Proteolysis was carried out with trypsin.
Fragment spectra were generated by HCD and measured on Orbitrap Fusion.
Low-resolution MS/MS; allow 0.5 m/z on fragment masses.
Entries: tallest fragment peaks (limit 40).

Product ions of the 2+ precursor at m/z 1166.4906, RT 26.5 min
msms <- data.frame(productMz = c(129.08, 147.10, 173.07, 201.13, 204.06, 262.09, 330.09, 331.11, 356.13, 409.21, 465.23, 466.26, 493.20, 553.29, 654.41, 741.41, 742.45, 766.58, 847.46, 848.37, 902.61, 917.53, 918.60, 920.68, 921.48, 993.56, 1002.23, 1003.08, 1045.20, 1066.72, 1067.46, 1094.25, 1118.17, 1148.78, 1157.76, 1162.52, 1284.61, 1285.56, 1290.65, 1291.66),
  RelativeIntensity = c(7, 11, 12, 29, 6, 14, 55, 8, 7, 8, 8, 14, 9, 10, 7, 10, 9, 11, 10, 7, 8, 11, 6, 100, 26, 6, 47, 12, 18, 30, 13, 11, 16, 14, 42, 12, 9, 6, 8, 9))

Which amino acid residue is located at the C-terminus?
Lysine, written K.

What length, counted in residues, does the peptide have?
It contains 20 residues.

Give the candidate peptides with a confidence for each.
{"AEEYPEEAEEREESTSGFDK": "99%"}

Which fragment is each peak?
147.10 = y1 | 262.09 = y2 | 409.21 = y3 | 466.26 = y4 | 553.29 = y5 | 654.41 = y6 | 741.41 = y7 | 1284.61 = y11 | 920.68 = y16²⁺ | 1002.23 = y17²⁺ | 1066.72 = y18²⁺ | 201.13 = b2 | 330.09 = b3 | 493.20 = b4 | 848.37 = b7 | 129.08 = y1-H2O | 173.07 = a2 | 465.23 = a4 | 1157.76 = prec-H2O²⁺ | 1285.56 = y11+i

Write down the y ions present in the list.
y1, y2, y3, y4, y5, y6, y7, y11, y16, y17 and y18.

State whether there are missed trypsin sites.
The chain stayed uncut after R11, which makes 1.

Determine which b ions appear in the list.
b2, b3, b4 and b7.

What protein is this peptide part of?
Thyroid hormone receptor-associated protein 3 (Thrap3, Q569Z6), residues 789 to 808.